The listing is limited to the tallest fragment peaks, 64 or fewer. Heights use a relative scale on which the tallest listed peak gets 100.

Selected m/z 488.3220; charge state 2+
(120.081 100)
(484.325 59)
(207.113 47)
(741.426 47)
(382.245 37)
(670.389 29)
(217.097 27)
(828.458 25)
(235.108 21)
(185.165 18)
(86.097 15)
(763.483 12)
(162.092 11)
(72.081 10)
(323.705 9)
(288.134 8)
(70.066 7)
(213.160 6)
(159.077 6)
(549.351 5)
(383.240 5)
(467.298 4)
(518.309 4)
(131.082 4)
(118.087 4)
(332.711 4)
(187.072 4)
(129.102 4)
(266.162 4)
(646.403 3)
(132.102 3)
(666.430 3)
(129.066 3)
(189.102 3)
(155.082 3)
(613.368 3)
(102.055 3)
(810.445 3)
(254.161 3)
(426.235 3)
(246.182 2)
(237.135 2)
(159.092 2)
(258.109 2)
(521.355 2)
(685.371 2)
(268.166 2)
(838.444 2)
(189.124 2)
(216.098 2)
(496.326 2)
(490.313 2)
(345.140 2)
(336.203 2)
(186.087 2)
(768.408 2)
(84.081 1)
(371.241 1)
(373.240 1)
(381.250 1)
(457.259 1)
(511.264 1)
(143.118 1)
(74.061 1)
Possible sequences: {"VLPGLIHKV": "99%"}
PTMs: none
Monoisotopic mass: 974.6277 Da
Bond coverage: 6 of 8
Protein match: GDP-L-fucose synthase (GFUS, Q13630)
Location: 187-195
Organism: Homo sapiens
Observed mass: 974.629 Da
Order not fixed by the main ion series: V1-L2, G4-L5
Ion assignments: 118.087 (y1), 246.182 (y2), 383.240 (y3), 496.326 (y4), 666.430 (y6), 763.483 (y7), 382.245 (y7++), 213.160 (b2), 185.165 (a2), 70.066 (immonium P), 72.081 (immonium V), 84.081 (immonium K-NH3), 86.097 (immonium L/I)

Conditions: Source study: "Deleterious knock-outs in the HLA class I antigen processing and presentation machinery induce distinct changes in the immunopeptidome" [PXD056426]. This one is from Homo sapiens. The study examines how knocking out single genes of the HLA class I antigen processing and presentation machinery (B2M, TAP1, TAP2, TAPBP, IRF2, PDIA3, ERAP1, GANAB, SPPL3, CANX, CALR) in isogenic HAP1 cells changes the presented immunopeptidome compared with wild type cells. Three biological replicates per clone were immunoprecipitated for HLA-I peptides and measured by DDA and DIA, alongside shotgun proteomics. Recorded for this sample: strain: HAP1; material: cultured cells; extract: HLA class I immunopeptides (W6/32 immunoprecipitation). The peptides went into the measurement without being digested by a protease. Peptides were fragmented with HCD and the spectra were recorded on Q Exactive HF.